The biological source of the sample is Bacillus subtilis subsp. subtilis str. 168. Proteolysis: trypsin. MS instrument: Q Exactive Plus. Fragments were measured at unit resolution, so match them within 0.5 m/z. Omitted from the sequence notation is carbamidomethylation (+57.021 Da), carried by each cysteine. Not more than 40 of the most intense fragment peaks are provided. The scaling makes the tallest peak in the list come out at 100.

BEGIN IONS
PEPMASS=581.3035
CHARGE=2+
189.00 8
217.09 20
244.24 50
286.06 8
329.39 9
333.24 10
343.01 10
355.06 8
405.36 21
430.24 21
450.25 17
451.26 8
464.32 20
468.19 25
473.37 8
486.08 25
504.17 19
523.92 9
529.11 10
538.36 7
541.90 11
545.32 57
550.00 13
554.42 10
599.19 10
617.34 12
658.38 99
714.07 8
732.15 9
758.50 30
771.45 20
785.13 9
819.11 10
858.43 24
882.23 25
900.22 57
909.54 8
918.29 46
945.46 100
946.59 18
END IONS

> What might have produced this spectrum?
SESSLLDSVPK
How sure: 0.99
Next best: none found

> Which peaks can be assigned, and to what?
y2 +PK	244.24
y4 +SV	430.24
y5 +D	545.32
y6 +L	658.38
y7 +L	771.45
y8 +S	858.43
y9 +S	945.46
y9++	473.37
b2 +SE	217.09
b5 +SSL	504.17
b6 +L	617.34
b9 +DSV	918.29
b3-H2O	286.06
a2	189.00
y9 13C	946.59

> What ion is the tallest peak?
The peak at m/z 945.46 is the ion y9, which here means the last 9 residues (SSLLDSVPK), charge 1+.

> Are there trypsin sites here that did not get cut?
None present.